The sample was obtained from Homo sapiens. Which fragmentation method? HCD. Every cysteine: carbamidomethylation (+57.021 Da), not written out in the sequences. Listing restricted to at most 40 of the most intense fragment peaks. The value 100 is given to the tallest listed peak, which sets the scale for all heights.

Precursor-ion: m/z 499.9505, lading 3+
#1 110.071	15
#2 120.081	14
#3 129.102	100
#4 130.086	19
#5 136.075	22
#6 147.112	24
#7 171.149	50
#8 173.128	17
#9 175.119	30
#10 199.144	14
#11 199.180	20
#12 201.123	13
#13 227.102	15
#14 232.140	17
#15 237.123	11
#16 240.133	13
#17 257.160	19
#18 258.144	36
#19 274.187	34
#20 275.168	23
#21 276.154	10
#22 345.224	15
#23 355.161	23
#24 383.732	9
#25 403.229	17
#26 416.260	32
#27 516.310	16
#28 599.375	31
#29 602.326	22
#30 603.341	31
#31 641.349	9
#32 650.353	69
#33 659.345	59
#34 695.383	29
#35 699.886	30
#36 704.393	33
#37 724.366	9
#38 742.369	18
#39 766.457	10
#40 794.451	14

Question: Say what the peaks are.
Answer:
- 175.119: y1
- 274.187: y2
- 403.229: y3
- 516.310: y4
- 603.341: y5
- 704.393: y6
- 650.353: y12 2+
- 699.886: y13 2+
- 199.144: b2
- 695.383: b7
- 794.451: b8
- 257.160: y2-NH3
- 641.349: y12-H2O 2+
- 171.149: a2
- 766.457: a8
- 240.133: int GVT-H2O
- 258.144: int GVT

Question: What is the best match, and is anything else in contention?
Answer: VVGREPGVTSIEVR (confidence 0.99)